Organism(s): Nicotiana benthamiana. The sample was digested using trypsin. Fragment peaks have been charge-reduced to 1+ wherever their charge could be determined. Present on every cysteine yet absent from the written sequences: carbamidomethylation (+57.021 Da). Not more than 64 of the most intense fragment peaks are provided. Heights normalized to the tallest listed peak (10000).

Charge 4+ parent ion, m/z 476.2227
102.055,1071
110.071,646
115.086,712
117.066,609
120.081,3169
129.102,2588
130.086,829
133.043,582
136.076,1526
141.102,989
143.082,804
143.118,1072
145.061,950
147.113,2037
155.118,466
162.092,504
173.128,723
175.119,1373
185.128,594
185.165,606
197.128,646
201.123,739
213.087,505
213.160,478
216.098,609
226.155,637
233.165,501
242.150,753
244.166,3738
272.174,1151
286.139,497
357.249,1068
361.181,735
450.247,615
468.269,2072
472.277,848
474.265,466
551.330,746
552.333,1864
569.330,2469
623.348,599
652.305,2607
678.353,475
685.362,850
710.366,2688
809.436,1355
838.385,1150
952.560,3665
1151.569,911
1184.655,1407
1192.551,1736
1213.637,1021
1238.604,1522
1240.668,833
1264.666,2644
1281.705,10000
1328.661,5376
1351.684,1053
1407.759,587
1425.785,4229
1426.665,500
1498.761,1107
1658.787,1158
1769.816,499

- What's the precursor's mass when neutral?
  Neutral mass = 4 × (m/z − 1.00728) = 1900.862 Da.

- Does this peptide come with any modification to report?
  The answer is no.

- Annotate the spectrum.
  y1+ +K: 147.113
y2+ +P: 244.166
y3+ +L: 357.249
y4+ +D: 472.277
y5+ +P: 569.330
y10+: 1151.569
y11+ +S: 1238.604
y12+ +L: 1351.684
y13+ +F: 1498.761
y14+ +C: 1658.787
y1-H2O+: 129.102
y1-NH3+: 130.086
y2-H2O+: 226.155
y15-H2O+: 1769.816
a2+: 216.098
immonium E: 102.055
immonium H: 110.071
immonium F: 120.081
immonium C(cam): 133.043

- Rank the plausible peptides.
  NECFLSHKDDSPDLPK
Confidence in the match: almost certain, 99%
Alternative assignments: none close

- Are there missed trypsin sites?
  Missed after K8; count 1.